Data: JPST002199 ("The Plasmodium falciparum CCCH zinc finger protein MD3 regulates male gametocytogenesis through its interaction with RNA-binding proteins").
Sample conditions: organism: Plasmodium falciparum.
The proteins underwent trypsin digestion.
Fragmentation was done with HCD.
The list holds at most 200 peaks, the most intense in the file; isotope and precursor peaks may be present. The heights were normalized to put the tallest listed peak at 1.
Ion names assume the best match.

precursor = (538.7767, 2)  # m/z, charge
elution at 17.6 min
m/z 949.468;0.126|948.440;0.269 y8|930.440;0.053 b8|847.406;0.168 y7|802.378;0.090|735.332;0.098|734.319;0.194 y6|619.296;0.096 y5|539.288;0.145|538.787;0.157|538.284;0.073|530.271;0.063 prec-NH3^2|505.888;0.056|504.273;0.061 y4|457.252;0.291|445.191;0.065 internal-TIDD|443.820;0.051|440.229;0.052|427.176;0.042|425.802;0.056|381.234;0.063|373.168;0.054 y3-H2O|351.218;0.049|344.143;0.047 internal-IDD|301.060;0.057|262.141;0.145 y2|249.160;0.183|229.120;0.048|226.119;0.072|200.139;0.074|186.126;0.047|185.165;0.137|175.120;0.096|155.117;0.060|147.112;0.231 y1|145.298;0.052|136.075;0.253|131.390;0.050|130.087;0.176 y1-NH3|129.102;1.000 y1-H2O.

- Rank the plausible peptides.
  {"KTIDDLEDK": "secure, 99%"}